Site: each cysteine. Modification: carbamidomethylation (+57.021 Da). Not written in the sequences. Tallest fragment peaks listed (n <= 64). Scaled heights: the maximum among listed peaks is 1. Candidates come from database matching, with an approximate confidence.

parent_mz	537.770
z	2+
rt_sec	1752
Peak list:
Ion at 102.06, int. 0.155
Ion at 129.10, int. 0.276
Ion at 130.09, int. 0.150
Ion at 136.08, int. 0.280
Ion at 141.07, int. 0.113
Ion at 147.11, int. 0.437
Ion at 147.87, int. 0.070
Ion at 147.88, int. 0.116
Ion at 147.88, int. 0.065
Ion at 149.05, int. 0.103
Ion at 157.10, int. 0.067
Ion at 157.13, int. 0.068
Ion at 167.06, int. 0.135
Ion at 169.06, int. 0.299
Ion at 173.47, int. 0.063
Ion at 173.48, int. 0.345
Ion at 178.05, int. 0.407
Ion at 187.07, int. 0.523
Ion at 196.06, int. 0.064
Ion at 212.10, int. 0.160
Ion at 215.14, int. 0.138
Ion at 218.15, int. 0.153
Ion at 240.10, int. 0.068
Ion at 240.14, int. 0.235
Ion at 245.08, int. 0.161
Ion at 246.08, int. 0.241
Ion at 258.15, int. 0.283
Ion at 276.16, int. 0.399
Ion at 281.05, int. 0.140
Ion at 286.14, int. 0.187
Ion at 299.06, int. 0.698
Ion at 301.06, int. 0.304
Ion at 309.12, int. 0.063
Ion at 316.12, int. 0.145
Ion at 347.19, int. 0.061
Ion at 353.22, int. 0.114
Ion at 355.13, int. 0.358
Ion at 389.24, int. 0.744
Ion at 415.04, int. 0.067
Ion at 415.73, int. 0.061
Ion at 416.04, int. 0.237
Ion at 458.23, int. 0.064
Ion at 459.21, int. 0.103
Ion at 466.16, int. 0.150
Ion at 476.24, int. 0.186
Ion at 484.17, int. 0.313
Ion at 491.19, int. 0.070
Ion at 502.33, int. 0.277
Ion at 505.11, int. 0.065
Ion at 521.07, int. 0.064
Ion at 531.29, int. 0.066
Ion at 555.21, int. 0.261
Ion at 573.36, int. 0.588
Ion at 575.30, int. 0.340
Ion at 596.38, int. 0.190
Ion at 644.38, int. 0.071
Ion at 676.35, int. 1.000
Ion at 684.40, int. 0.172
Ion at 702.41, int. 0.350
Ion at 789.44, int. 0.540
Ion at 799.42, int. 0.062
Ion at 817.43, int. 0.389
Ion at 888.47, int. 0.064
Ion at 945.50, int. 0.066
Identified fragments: a1+ at 102.06, y1-H2O+ at 129.10, y1-NH3+ at 130.09, y1+ at 147.11, b2-H2O+ at 169.06, b2+ at 187.07, b3-H2O+ at 240.10, DE internal at 245.08, y2-H2O+ at 258.15, y2+ at 276.16, ADE internal at 316.12, b4-H2O+ at 355.13, y3+ at 389.24, b5-H2O+ at 484.17, y4+ at 502.33, b6-H2O+ at 555.21, y5+ at 573.36, y6-H2O+ at 684.40, y6+ at 702.41, y7-H2O+ at 799.42, y7+ at 817.43, y8+ at 888.47, y9+ at 945.50
Candidates:
1) EGADEAILEK: confident, 99%
Modifications: none
Elemental formula: C45H75N11O19
Monoisotopic mass: 1073.5241 Da
Observed mass: 1073.525 Da
Another precursor seems to contribute: EGVITVEEAK (2+), giving y2+ at 218.15, b3+ at 286.14, y3+ at 347.19, y4+ at 476.24, y5+ at 575.30, y6+ at 676.35, y7+ at 789.44

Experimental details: Sample source (organism): Nitratidesulfovibrio vulgaris str. Hildenborough. The sample: strain: Hildenborough DSM 644; material: whole cell pellet; treatment: no sulfamethoxazole; dose: 0 µM; medium: hydrogen, acetate, sulfate; time: day 31, late stationary phase; extract: tryptic digest of crude extract. Digestion enzyme: trypsin. Data were collected with HCD fragmentation on Orbitrap Fusion.